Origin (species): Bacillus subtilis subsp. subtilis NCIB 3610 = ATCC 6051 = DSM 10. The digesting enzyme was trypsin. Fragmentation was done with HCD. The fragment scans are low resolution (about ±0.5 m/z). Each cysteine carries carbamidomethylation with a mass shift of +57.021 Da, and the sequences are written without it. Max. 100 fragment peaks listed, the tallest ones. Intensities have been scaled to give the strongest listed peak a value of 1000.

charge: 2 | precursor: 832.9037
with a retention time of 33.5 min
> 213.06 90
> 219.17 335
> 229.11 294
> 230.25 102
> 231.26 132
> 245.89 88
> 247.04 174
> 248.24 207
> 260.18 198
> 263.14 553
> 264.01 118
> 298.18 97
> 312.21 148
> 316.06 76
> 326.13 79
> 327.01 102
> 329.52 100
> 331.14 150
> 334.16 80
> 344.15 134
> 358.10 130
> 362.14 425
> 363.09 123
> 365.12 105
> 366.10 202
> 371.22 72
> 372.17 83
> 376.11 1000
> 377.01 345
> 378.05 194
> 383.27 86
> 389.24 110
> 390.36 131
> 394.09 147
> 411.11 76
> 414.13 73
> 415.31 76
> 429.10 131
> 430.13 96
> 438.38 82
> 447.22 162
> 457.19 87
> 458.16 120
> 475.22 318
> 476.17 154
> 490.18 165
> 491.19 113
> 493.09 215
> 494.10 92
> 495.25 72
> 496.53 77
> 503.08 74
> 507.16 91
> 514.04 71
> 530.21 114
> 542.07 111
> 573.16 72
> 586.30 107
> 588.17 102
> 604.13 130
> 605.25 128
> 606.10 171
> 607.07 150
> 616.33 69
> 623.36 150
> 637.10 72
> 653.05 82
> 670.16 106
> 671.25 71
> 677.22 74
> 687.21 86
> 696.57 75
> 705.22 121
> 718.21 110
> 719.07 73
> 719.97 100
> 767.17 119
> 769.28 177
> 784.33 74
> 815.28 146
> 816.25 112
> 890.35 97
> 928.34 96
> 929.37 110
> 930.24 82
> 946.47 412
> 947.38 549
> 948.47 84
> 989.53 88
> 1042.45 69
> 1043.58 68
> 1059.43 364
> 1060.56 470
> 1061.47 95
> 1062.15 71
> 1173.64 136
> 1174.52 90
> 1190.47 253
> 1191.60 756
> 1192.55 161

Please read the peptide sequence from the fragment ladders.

The neutral mass is 1663.793 Da for the 2+ precursor at m/z 832.9037.

y series, reading in from the C-terminus, initial value water plus a proton (19.018):
y2 260.18: +241.16 = a mass that would fit K/Q + L/I
y3 389.24: +129.06 = E
y4 490.18: +100.94 = T
y6 718.21: +228.03 = a mass that would fit D + L/I, or E + V, or M + P, or N + N
y8 946.47: +228.26 = a mass that would fit D + L/I, or E + V, or M + P, or N + N
y9 1059.43: +112.96 = L/I
y10 1190.47: +131.04 = M
Final y -> MH+: 474.33 = unidentified residues

From the N-terminus, the b series, with one proton (1.007) as its origin:
b2 229.11: +228.10 = a mass that would fit D + L/I, or E + V, or M + P, or N + N
b3 376.11: +147.00 = maybe F, or M(+15.99)
b4 475.22: +99.11 = V
b5 606.10: +130.88 = M
b? 947.38: +341.28 = unidentified residues

Partial sequence: [228.10 Da][147.00 Da]VML[228.26 Da][228.03 Da]TE[241.16 Da]. Read L as L or I.

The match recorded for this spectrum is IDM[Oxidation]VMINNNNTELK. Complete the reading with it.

- ID: calculated 228.111, observed 228.10
- M[Oxidation]: calculated 147.035, observed 147.00
- NN: calculated 228.086, observed 228.26
- NN: calculated 228.086, observed 228.03
- LK: calculated 241.179, observed 241.16
The peptide's calculated mass is 1663.791 Da.

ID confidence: 99%
Explained peaks: 229.11 (b2); 260.18 (y2); 358.10 (b3-H2O); 371.22 (y3-H2O); 372.17 (y3-NH3); 376.11 (b3); 377.01 (b3 isotope); 389.24 (y3); 447.22 (a4); 457.19 (b4-H2O); 475.22 (b4); 490.18 (y4); 530.21 (y9++); 586.30 (y5-H2O); 588.17 (b5-H2O); 606.10 (b5); 718.21 (y6); 815.28 (b7-H2O or y7-NH3); 929.37 (b8-H2O or y8-NH3); 946.47 (y8); 947.38 (b8); 948.47 (b8 isotope); 1042.45 (y9-NH3); 1059.43 (y9); 1190.47 (y10)